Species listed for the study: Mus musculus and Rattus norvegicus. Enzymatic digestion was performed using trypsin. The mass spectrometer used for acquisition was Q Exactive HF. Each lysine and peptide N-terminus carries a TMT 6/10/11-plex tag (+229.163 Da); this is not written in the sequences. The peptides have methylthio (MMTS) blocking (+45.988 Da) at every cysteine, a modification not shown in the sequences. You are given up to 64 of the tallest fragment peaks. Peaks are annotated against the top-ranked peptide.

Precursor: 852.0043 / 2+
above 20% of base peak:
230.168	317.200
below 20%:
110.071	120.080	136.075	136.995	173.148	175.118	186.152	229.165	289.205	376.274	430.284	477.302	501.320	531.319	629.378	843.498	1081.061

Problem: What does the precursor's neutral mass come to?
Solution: That works out to 1701.994 Da: (m/z − 1.00728) × 2.

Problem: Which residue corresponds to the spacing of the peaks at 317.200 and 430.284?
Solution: The distance between the peaks is 113.084, which fits the residue mass of leucine or isoleucine (L/I), 113.084.

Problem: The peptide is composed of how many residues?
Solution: A total of 11 residues.

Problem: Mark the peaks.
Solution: 230.168: cleaved tag, 289.205: a1, 317.200: b1, 376.274: y1, 430.284: b2, 501.320: b3, 629.378: b4

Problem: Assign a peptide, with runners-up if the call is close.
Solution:
* SLAQLQESQLK - high

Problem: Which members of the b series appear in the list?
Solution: b1, b2, b3 and b4.

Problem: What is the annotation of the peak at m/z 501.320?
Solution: At m/z 501.320 the ion is b3, which denotes the first 3 residues (SLA), charge 1+.